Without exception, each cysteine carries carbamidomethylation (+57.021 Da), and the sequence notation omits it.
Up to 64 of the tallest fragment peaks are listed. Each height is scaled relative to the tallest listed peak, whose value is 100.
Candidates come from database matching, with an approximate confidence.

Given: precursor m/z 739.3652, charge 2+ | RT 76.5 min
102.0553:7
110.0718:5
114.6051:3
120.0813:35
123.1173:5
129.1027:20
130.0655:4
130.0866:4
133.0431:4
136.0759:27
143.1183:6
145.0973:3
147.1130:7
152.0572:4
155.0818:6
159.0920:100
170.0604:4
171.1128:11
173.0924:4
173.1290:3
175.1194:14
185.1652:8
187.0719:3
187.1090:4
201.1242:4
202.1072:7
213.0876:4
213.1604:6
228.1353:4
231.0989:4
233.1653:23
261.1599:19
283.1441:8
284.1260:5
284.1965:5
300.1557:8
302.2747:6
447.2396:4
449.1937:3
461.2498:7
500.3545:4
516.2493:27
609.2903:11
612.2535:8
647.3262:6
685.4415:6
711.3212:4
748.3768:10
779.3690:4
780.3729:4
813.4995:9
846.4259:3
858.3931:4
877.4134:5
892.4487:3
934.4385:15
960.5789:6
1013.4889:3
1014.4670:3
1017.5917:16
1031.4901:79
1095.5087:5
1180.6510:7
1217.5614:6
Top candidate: FLWPGETWTQGR
Estimated probability: 99%
Next best: none close
PTMs: none; Chemical formula: C70H96N18O18; Calculated mass: 1476.7150 Da; Precursor error: +0.6 ppm; Explained intensity: 60%; Backbone bonds with an ion: 8 of 11; From protein: Aminotransferase class I/classII large domain-containing protein (Esi_0027_0091, D7FUE4); Position in protein: 92-103; Measured neutral mass: 1476.716 Da; Order taken from the database: F1-L2, T9-G11
Annotation: 102.06 = immonium E; 120.08 = immonium F; 155.08 = int. PG; 159.09 = immonium W; 175.12 = y1; 187.07 = int. GE; 213.09 = int. ET-H2O; 231.10 = int. ET; 233.17 = a2; 261.16 = b2; 284.13 = int. PGE; 447.24 = b3; 461.25 = y4; 516.25 = y9++; 609.29 = y10++; 647.33 = y5; 748.38 = y6; 877.41 = y7; 934.44 = y8; 1013.49 = y9-H2O; 1014.47 = y9-NH3; 1031.49 = y9; 1217.56 = y10

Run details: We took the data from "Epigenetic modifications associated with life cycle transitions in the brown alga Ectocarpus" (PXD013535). Taxon: Ectocarpus siliculosus. Experimental condition: strain: Ec32; material: histones from isolated nuclei; extract: acid-extracted histones, SDS-PAGE gel band, protease digest. Peptides were generated by digestion with trypsin. Peptides were fragmented with HCD and the spectra were recorded on Q Exactive HF-X.